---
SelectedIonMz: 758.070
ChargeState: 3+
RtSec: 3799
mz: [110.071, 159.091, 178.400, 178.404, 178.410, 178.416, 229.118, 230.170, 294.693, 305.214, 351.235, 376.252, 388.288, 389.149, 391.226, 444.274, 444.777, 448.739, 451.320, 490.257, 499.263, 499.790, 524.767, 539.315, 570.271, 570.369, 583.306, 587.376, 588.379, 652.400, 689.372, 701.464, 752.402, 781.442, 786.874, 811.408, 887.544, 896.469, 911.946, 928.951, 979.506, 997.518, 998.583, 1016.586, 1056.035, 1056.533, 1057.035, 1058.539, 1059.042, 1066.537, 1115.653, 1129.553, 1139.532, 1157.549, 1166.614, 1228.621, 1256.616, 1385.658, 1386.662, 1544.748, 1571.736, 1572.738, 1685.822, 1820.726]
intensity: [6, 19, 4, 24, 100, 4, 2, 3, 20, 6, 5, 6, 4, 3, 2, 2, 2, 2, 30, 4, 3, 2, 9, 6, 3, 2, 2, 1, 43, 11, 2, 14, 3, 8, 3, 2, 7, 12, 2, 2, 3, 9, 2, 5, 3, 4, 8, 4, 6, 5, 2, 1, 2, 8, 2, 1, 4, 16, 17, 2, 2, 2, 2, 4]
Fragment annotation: 451.320 y1+ +K(tmtpro), 588.379 y2+ +H, 294.693 y2++, 701.464 y3+ +L, 351.235 y3++, 887.544 y4+ +W, 444.274 y4++, 1016.586 y5+ +E, 1115.653 y6+ +V, 376.252 b1+ +(tmtpro)-A, 539.315 b2+ +Y, 652.400 b3+ +L, 781.442 b4+ +E, 896.469 b5+ +D, 997.518 b6+ +T, 1157.549 b7+ +C(cam), 1256.616 b8+ +V, 1385.658 b9+ +E, 1571.736 b10+ +W, 570.369 y2-H2O+, 998.583 y5-H2O+, 499.790 y5-H2O++, 979.506 b6-H2O+, 1139.532 b7-H2O+, 1129.553 a7+, 1228.621 a8+, 229.118 int. VE, 389.149 int. C(cam)VE, 110.071 immonium H, 159.091 immonium W, 305.214 intact tag, 1386.662 b9+ M+1, 1572.738 b10+ M+1
Hits:
- (tmtpro)-AYLEDTC(cam)VEWLHK(tmtpro) (99%)
PTMs: a TMTpro tag on the N-terminus, carbamidomethylation on C7 and a TMTpro tag on K13
Theoretical neutral mass: 2271.1855 Da
Bonds covered: 12 of 12
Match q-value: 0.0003
Species: Homo sapiens
Precursor neutral mass: 2271.188 Da
Order taken from the database: none

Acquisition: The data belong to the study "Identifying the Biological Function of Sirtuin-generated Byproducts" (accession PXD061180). The sample comes from Homo sapiens. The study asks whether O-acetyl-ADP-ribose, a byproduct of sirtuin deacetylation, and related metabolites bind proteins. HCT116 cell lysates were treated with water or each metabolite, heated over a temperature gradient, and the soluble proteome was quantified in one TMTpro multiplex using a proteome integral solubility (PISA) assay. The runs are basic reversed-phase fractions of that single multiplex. The digesting enzyme was trypsin. How were the spectra acquired? On Orbitrap Fusion Lumos, using HCD.